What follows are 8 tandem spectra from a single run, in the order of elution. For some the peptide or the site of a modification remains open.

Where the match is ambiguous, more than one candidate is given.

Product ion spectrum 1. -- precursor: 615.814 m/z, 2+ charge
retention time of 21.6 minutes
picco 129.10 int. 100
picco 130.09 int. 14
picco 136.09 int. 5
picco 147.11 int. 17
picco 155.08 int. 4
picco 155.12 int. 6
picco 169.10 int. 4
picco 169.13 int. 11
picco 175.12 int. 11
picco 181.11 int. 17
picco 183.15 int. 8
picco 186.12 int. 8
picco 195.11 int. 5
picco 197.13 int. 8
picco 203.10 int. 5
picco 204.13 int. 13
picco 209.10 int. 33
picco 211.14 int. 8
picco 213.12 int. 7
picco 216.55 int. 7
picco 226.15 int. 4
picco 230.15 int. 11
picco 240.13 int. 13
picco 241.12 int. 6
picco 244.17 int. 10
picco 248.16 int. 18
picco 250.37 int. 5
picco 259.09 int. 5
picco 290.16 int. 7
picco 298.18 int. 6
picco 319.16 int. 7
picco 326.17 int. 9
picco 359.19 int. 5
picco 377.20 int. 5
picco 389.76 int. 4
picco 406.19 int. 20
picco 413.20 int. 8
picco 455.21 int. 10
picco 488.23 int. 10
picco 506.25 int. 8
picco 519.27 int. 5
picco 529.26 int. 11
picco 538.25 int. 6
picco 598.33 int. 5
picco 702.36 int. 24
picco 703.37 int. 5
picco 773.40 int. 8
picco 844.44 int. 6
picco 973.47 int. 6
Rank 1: KEEAAPVEETK (99%)
Molecular formula: C52H87N13O21
Calculated mass: 1229.6139 Da
Share of listed intensity explained: 51%
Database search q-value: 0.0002
Interpreted peaks:
147.11,y1
248.16,y2
377.20,y3
506.25,y4
702.36,y6
773.40,y7
844.44,y8
529.26,b5
129.10,y1-H2O
130.09,y1-NH3
488.23,y4-H2O
240.13,b2-H2O
241.12,b2-NH3
230.15,a2
359.19,a3
326.17,int PVE
455.21,int PVEE

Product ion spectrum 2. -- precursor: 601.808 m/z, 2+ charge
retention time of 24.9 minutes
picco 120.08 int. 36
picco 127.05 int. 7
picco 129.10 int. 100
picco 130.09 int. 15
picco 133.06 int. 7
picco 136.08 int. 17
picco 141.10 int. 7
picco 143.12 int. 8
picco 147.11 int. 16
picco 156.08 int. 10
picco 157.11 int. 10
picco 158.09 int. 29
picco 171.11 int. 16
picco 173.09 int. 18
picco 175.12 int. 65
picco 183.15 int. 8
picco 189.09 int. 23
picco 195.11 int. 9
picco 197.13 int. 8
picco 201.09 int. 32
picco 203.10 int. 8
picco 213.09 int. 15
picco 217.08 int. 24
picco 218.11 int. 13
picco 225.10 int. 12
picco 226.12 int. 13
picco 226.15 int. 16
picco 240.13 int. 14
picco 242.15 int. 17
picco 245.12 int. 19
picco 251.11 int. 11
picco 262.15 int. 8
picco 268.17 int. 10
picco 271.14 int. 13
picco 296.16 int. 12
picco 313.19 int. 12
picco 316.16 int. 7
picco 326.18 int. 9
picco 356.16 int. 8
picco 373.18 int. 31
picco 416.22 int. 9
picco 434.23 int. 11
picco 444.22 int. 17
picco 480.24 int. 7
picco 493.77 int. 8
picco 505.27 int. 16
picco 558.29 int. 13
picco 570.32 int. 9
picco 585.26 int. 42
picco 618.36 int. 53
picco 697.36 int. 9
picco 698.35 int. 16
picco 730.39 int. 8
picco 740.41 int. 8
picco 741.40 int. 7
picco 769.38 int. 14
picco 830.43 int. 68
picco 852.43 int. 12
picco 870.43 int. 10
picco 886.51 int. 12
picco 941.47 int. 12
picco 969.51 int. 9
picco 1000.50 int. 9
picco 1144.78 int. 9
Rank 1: SERPDLATASR (99%)
Molecular formula: C48H83N17O19
Calculated mass: 1201.6051 Da
Share of listed intensity explained: 50%
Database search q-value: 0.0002
Interpreted peaks:
175.12,y1
262.15,y2
434.23,y4
505.27,y5
618.36,y6
830.43,y8
493.77,y9^2+
558.29,y10^2+
217.08,b2
373.18,b3
585.26,b5
698.35,b6
769.38,b7
870.43,b8
941.47,b9
157.11,y1-H2O
158.09,y1-NH3
245.12,y2-NH3
316.16,y3-NH3
416.22,y4-H2O
969.51,y9-NH3
356.16,b3-NH3
852.43,b8-H2O
189.09,a2
173.09,int AT
213.09,int PD

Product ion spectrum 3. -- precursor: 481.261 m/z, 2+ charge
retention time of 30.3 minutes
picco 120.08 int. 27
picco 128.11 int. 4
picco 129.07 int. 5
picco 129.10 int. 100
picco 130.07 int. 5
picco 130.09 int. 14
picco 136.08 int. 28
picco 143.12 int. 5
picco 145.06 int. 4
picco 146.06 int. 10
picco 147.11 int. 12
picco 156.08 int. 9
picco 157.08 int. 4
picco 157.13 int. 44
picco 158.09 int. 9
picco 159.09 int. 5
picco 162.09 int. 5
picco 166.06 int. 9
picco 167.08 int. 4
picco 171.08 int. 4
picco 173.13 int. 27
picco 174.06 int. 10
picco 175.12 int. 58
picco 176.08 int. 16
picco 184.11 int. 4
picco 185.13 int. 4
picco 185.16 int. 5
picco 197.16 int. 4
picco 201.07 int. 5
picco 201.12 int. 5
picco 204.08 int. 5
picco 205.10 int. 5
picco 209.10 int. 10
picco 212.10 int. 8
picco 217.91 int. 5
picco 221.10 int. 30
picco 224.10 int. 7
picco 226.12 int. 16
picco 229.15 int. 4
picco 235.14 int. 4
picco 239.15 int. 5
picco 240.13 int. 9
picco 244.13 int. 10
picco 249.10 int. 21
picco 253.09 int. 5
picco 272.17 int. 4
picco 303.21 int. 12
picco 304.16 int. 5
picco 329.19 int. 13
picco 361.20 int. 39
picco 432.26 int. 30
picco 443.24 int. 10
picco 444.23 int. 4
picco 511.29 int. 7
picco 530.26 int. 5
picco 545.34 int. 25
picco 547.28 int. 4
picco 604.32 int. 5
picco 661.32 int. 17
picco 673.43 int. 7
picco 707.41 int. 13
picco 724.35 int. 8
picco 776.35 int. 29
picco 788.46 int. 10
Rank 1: [+42.0106]-MDKIKER (99%)
Molecular formula: C40H72N12O13S
Calculated mass: 960.5063 Da
Share of listed intensity explained: 20%
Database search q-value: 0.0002
Interpreted peaks:
175.12,y1
304.16,y2
432.26,y3
545.34,y4
673.43,y5
788.46,y6
174.06,b1
530.26,b4
158.09,y1-NH3
146.06,a1

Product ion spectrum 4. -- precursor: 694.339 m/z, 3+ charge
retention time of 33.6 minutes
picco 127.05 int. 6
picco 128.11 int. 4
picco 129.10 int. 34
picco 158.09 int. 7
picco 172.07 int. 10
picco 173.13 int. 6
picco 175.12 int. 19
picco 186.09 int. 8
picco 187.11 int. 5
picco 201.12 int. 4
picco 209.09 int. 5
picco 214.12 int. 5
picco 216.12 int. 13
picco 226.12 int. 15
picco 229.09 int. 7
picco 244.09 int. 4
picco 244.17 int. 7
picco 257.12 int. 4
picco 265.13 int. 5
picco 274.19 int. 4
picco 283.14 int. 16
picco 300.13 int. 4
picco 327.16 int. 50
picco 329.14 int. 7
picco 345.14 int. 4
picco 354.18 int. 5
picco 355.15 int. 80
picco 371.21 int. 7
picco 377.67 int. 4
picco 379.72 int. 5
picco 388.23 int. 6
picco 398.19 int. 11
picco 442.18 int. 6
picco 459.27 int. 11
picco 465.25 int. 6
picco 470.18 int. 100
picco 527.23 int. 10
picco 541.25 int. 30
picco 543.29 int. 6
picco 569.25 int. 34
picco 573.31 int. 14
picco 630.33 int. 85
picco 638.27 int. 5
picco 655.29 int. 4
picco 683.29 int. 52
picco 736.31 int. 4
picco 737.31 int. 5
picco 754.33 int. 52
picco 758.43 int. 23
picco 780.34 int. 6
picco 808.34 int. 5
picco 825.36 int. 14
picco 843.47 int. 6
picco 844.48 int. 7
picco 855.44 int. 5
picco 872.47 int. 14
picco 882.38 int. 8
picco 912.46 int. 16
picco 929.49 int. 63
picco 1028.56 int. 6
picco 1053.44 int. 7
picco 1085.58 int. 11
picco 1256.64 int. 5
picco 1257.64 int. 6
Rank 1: [-17.0265]-QKM[+15.9949]HMVAATSTYLPFGSGR (40%) or [-17.0265]-QKMHM[+15.9949]VAATSTYLPFGSGR (15%)
Interpreted peaks under the best match:
175.12,y1
754.33,b6
377.67,b6^2+
825.36,b7
158.09,y1-NH3
736.31,b6-H2O
737.31,b6-NH3
808.34,b7-NH3

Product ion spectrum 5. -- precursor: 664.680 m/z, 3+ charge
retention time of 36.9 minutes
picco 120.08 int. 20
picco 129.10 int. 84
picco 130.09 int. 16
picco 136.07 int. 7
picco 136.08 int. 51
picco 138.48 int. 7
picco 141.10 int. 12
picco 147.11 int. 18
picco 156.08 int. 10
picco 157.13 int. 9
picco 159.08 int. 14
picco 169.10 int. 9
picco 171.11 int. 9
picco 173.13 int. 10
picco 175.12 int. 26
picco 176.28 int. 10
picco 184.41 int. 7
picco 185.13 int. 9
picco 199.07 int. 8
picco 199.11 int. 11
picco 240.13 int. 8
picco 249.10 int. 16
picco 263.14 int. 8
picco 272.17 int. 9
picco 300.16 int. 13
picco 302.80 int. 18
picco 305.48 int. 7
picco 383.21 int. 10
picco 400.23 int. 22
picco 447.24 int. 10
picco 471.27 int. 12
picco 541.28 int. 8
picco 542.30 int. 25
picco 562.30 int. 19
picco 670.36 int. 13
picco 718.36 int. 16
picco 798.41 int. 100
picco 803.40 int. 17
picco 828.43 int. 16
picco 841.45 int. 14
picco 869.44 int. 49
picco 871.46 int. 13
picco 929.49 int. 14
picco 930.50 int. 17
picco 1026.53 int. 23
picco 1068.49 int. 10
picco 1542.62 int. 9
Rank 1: LRVAGEGDAPPTGTQAAPGAR (99%)
Molecular formula: C83H138N28O29
Calculated mass: 1991.0185 Da
Share of listed intensity explained: 51%
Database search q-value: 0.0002
Protein: DnaJ homolog 1, mitochondrial (NFIA_086990, A1DH86)
Interpreted peaks:
175.12,y1
400.23,y4
471.27,y5
542.30,y6
670.36,y7
828.43,y9
929.49,y10
1026.53,y11
562.30,y12^2+
798.41,b8
869.44,b9
383.21,y4-NH3
263.14,y6-NH3^2+
803.40,y18-H2O^2+
841.45,a9
141.10,int AP-CO
159.08,int TG
169.10,int AP
171.11,int VA
199.11,int PT
240.13,int AAP

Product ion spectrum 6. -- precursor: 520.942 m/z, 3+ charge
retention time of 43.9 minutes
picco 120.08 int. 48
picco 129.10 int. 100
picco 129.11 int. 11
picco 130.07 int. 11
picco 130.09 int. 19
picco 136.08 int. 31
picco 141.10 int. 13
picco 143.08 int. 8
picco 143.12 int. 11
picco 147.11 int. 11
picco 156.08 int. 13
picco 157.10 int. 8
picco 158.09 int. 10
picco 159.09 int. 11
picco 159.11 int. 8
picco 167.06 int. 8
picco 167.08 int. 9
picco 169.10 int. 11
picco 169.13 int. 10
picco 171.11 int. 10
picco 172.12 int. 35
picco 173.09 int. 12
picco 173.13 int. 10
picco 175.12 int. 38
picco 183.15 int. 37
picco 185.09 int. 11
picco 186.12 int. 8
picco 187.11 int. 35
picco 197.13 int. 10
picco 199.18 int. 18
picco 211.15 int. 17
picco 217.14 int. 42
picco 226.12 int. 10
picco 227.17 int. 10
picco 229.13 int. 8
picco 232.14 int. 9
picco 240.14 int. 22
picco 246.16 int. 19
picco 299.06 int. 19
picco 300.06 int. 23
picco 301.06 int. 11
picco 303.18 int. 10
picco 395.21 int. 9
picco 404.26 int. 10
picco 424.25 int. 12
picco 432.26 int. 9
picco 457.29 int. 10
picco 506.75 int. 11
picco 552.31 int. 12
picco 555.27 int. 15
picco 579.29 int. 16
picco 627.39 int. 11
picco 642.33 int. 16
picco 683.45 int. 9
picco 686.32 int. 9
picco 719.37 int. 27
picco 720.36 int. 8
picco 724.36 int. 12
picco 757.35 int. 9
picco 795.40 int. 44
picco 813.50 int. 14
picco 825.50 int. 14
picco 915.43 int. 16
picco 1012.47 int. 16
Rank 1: AGLPLPPSADTTHAGR (90%)
Molecular formula: C67H109N21O22
Calculated mass: 1559.8056 Da
Share of listed intensity explained: 15%
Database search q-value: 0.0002
Interpreted peaks:
175.12,y1
232.14,y2
303.18,y3
642.33,y6
757.35,y7
915.43,y9
1012.47,y10
506.75,y10^2+
555.27,y11^2+
158.09,y1-NH3
129.11,imm R

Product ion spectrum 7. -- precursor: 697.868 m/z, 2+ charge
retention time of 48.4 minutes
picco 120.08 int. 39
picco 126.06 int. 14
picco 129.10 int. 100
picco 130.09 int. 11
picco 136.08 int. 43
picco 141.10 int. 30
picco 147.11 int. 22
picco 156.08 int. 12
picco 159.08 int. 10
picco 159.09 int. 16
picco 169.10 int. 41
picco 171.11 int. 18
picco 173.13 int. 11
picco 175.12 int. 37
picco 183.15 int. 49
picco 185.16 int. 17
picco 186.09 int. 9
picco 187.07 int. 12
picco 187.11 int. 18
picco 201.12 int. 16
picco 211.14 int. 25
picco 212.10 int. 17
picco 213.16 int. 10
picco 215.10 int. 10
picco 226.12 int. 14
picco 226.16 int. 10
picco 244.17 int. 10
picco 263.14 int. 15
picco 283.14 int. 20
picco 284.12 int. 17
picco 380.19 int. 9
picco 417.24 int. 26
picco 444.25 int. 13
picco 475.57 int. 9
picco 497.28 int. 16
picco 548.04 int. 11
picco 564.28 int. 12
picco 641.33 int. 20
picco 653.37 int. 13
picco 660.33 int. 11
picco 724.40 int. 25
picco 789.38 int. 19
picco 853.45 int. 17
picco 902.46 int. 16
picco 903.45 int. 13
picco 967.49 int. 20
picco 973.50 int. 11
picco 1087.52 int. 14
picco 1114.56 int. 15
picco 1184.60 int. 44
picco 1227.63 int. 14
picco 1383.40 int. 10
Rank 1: IPPNALEQDLER (99%)
Molecular formula: C60H99N17O21
Calculated mass: 1393.7201 Da
Share of listed intensity explained: 28%
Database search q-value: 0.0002
Interpreted peaks:
175.12,y1
417.24,y3
660.33,y5
789.38,y6
902.46,y7
973.50,y8
1184.60,y10
641.33,y11^2+
211.14,b2
183.15,a2
283.14,int PNA
380.19,int PPNA

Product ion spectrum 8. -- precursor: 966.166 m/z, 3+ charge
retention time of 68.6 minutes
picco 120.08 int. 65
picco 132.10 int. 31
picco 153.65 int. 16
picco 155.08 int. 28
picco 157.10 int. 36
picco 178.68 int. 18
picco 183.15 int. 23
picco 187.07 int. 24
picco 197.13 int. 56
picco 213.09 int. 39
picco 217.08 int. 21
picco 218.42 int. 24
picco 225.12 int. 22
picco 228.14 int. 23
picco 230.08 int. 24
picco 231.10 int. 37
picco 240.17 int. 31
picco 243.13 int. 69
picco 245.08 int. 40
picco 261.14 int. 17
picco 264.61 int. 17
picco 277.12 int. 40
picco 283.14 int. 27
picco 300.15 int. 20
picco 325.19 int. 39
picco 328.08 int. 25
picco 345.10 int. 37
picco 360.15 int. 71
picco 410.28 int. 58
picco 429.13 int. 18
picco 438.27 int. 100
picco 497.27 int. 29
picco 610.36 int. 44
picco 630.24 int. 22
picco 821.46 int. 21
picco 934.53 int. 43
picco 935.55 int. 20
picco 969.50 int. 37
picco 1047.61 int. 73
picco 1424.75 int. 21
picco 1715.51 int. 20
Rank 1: GIGPIPGGATLIFETELVQIEGVDNDEL (90%)
Molecular formula: C129H206N30O45
Calculated mass: 2895.4753 Da
Share of listed intensity explained: 44%
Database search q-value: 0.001
Interpreted peaks:
132.10,y1
228.14,b3
325.19,b4
438.27,b5
821.46,b10
934.53,b11
1047.61,b12
243.13,y2-H2O
410.28,a5
283.14,int PGGA
300.15,int IEG
345.10,int DND
497.27,int PGGATL
120.08,imm F

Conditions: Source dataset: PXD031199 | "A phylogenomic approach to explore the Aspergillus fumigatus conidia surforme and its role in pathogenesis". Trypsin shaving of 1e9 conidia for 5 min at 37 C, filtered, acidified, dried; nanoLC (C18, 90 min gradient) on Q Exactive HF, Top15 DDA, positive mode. Sample conditions: material: conidial surface peptides (trypsin shaving); medium: potato dextrose agar. The sample was digested using trypsin. Instrument: Q Exactive HF.